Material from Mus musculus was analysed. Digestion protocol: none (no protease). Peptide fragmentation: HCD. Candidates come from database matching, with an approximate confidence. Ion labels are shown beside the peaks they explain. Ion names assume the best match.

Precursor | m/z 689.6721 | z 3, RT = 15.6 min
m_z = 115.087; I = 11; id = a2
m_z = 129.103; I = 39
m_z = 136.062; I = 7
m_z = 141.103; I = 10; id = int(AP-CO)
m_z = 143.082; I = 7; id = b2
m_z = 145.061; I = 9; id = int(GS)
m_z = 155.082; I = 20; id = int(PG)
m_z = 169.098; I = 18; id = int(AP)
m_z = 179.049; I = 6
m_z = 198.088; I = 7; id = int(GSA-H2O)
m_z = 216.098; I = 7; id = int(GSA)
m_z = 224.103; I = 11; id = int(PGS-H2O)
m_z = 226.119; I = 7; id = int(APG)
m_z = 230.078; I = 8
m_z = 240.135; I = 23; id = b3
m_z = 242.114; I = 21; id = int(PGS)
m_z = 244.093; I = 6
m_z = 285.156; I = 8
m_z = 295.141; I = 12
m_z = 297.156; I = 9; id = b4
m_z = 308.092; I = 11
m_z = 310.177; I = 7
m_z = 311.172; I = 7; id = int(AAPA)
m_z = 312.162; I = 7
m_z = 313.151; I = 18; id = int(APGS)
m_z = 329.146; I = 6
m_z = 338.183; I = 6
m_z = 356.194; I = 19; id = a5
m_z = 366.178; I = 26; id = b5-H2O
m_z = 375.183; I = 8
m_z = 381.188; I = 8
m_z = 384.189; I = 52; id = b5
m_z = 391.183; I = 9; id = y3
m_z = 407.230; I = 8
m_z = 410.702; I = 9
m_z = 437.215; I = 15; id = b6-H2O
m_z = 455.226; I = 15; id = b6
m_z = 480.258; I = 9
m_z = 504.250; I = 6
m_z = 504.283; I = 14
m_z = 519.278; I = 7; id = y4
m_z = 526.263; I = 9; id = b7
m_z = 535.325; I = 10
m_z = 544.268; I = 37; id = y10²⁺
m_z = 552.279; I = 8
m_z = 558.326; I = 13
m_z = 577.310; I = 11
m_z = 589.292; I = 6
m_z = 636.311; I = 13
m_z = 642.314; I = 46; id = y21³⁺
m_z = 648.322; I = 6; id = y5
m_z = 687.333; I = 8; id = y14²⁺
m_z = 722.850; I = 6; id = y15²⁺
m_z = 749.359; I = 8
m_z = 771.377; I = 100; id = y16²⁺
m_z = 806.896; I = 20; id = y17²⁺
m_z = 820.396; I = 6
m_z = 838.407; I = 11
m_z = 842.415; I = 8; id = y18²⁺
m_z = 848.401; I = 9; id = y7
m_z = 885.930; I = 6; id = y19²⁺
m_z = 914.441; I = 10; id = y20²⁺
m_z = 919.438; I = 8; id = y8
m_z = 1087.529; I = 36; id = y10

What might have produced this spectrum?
{"AAPGSAAPAAGSAPAAAEEKKDE": "99%"}